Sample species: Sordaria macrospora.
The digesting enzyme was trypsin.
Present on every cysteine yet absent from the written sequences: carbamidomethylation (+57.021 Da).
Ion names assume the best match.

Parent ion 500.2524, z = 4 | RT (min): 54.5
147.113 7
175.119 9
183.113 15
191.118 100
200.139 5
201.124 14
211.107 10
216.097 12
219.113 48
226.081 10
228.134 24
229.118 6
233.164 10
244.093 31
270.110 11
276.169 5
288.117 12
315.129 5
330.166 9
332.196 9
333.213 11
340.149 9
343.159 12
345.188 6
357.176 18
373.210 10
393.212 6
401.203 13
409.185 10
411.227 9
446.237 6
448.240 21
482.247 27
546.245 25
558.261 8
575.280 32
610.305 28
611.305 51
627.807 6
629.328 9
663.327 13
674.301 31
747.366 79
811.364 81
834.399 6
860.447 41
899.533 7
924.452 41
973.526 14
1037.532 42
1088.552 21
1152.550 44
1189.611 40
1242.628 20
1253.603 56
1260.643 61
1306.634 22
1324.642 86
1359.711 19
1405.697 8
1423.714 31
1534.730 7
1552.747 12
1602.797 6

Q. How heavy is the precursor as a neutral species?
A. Neutral mass = 4 × (m/z − 1.00728) = 1996.980 Da.

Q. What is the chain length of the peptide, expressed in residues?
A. 17 residues.

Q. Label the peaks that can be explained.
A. y1 +R = 175.119, y3 +SM[+15.9949] = 409.185, y4 +H = 546.245, y5 +Q = 674.301, y6 +H = 811.364, y7 +I = 924.452, y8 +I = 1037.532, y9 +D = 1152.550, y10 +T = 1253.603, y11 +A = 1324.642, y12 +V = 1423.714, y13 +E = 1552.747, b2 +AF = 219.113, b3 +L = 332.196, b4 +N = 446.237, b5 +E = 575.280, y3-CH4SO = 345.188, y4-CH4SO = 482.247, y5-CH4SO = 610.305, y6-CH4SO = 747.366, y7-CH4SO = 860.447, y8-CH4SO = 973.526, y9-CH4SO = 1088.552, y10-CH4SO = 1189.611, y11-CH4SO = 1260.643, y11-H2O = 1306.634, y12-CH4SO = 1359.711, y12-H2O = 1405.697, y13-H2O = 1534.730, y14-CH4SO = 1602.797, b5-NH3 = 558.261, a2 = 191.118, internal LN-CO = 200.139, internal EV-CO = 201.124, internal EV-H2O = 211.107, internal NE-CO = 216.097, internal NE-H2O = 226.081, internal LN = 228.134, internal EV = 229.118, internal NE = 244.093, internal ATD-H2O = 270.110, internal ATD = 288.117, internal TDI = 330.166, internal NEV = 343.159, internal LNE = 357.176, internal EVAT = 401.203

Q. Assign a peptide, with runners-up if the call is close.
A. AFLNEVATDIIHQHSM[+15.9949]R
Confidence: very high, 99%
Runners-up: n/a
Probably co-isolated: FKDALKPVFNNLYDSVK, charge 4, m/z 500.27; its peaks: y1 = 147.113, b2 = 276.169, y3 = 333.213, y4 = 448.240, y5 = 611.305, b8 = 899.533